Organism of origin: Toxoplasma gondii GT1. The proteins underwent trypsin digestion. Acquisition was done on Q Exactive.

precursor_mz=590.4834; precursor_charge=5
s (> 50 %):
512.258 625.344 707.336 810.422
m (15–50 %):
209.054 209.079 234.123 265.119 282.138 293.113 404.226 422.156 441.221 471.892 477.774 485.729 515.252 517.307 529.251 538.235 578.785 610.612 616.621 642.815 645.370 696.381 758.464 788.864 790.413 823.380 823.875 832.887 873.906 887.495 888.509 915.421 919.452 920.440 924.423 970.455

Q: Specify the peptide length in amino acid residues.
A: 26 amino acid residues.

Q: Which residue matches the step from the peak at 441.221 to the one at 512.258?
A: Gap 71.037: alanine (A), residue mass 71.037.

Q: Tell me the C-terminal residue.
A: Arginine, i.e. R.

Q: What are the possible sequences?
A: HRGPDSNGVHVQEYSTTLC(cam)NALAHER [high]

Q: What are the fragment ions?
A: 265.119: EY-CO internal, 282.138: b5++, 293.113: EY internal, 441.221: y3, 471.892: b13+++, 485.729: y8++, 512.258: y4, 529.251: b10++, 578.785: b11++, 625.344: y5, 642.815: b12++, 696.381: y6, 707.336: b13++, 788.864: b14++, 810.422: y7, 823.380: b15-H2O++, 823.875: b15-NH3++, 832.887: y14++, 873.906: b16-H2O++, 920.440: b9, 924.423: b17-H2O++, 970.455: y8